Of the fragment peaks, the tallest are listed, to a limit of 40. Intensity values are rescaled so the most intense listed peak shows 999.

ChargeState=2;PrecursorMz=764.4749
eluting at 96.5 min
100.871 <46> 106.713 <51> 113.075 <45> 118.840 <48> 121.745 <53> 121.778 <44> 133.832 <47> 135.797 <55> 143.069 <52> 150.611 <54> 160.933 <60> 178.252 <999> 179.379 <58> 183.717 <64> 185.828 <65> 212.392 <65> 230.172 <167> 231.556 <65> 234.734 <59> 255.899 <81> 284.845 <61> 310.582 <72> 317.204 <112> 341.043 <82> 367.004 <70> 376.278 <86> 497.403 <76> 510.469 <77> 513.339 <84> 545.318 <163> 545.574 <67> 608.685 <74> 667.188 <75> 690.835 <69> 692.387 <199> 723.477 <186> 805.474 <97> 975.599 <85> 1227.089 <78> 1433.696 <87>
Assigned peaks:
- 376.28: y1
- 513.34: y2
- 723.48: y4
- 317.20: b1
- 545.32: b3
- 692.39: b4
- 805.47: b5
- 230.17: whole tag
Suggested sequence: [TMT6plex]-SLDFIPLHK[TMT6plex] (99%)
PTMs: a TMT 6/10/11-plex tag on the N-terminus and a TMT 6/10/11-plex tag on K9
Explained intensity: 27%
Bond coverage: 6 of 8
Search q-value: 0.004
Protein: DNA binding domain protein, excisionase family (Dhaf_4561, B8FWR4)
Position in protein: 276-284
Cleavage: one end was not made by the enzyme
Order not shown by the fragments: L2-D3, P6-L7

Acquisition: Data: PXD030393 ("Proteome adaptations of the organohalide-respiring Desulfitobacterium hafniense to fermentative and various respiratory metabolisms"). Sample origin: Desulfitobacterium hafniense DCB-2. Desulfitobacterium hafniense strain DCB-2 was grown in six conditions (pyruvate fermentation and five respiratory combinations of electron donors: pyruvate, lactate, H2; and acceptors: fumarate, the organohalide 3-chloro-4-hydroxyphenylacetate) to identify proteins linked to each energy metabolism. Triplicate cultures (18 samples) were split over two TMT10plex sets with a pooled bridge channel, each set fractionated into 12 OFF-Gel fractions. The sample: strain: DCB-2; material: cells; extract: OFF-Gel peptide fraction; fraction: 10. Protease used: trypsin. The peptide ions were fragmented by HCD; the mass spectrometer was Orbitrap Fusion Lumos.